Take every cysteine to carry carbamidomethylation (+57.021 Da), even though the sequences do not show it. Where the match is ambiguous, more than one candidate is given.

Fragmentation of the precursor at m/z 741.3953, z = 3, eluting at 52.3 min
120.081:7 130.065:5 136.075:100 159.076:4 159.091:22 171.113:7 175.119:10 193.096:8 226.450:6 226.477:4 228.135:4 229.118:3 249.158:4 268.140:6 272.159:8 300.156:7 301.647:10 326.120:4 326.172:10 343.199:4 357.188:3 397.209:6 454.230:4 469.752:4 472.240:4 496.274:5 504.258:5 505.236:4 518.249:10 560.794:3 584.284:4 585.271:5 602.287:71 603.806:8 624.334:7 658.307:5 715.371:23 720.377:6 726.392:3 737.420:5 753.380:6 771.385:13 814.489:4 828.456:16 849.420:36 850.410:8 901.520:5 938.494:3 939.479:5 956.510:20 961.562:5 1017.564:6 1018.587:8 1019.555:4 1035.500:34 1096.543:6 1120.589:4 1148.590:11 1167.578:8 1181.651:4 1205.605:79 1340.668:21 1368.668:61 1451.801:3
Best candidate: SALAEEGLPLDAVQLLPSQDR (0.99)
Modified residues: none
Molecular formula: C96H160N26O34
Mass error: +2.3 ppm
Intensity explained: 36%
Bonds covered: 14 of 20
Stretches of unproven order: S1-A2, E6-G7, P9-D11, S18-D20
Peak labels: 159.076 is b2 | 175.119 is y1 | 272.159 is b3 | 300.156 is int EGL | 301.647 is y5(2+) | 326.172 is int PLD | 343.199 is b4 | 397.209 is int EGLP | 454.230 is b5-H2O | 469.752 is y8-H2O(2+) | 472.240 is b5 | 496.274 is int PLDAV | 505.236 is y4 | 584.284 is y5-H2O | 585.271 is y5-NH3 | 602.287 is y5 | 624.334 is int PLDAVQ | 658.307 is b7 | 715.371 is y6 | 726.392 is y13(2+) | 753.380 is b8-H2O | 771.385 is b8 | 828.456 is y7 | 938.494 is y8-H2O | 939.479 is y8-NH3 | 956.510 is y8 | 1096.543 is b11 | 1167.578 is b12 | 1451.801 is y13

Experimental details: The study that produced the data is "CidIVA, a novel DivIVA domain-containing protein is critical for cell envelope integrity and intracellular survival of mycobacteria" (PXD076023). FLAG immunoprecipitation from cell lysates; reduction with TCEP, alkylation with iodoacetamide, trypsin digestion 16 h at 37 °C, C18 cleanup; LC-MS/MS on Orbitrap, Proteome Discoverer results. Recorded for this sample: organism: Mycobacterium smegmatis; material: cell lysate immunoprecipitate; treatment: anti-FLAG pull-down; time: 12 h growth. Proteins were digested with trypsin. Note that the data were acquired on orbitrap with HCD fragmentation.